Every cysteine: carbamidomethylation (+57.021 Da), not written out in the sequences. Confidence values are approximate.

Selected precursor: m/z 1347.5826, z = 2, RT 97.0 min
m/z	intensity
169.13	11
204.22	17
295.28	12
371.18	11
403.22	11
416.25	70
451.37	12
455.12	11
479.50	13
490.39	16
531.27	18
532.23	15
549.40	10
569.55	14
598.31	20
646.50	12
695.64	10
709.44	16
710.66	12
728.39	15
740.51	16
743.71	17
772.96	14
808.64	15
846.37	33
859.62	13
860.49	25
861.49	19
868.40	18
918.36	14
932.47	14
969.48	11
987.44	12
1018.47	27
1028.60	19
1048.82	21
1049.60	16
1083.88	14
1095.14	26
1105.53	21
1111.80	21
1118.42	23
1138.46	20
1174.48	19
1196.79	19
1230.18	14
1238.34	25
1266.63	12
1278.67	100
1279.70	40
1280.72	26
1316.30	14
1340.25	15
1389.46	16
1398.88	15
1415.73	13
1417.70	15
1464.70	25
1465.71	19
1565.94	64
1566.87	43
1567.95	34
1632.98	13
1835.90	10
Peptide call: FFSSEFDPATTWPYGDSIDDPSGR
Posterior probability: 0.99
Next best: nothing close
PTMs: none | Elemental formula: C122H164N28O42 | Theoretical neutral mass: 2693.1558 Da | Error: -1.9 ppm | Share of listed intensity explained: 42% | Cleavages seen: 11 of 23 | Neutral mass: 2693.151 Da | Stretches of unproven order: S3-E5, F6-D7, P8-A9, P13-Y14, G15-D16, S17-D19, P21-R24
Fragment matches: b2+ (295.28), y4+ (416.25), b4-H2O+ (451.37), y5+ (531.27), b5+ (598.31), b6-NH3+ (728.39), y8+ (846.37), b7+ (860.49), y10+ (1018.47), b9+ (1028.60), y12+ (1278.67), y12+ 13C (1279.70), y13+ (1464.70), y13+ 13C (1465.71), y14+ (1565.94), y14+ 13C (1566.87)

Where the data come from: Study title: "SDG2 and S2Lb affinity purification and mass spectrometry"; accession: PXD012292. Sample organism: Arabidopsis thaliana. Experimental condition: material: seedlings; time: 10 days old. Protease used: trypsin. What were the spectra measured on? Orbitrap Fusion. Fragments were measured at unit resolution, so match them within 0.5 m/z.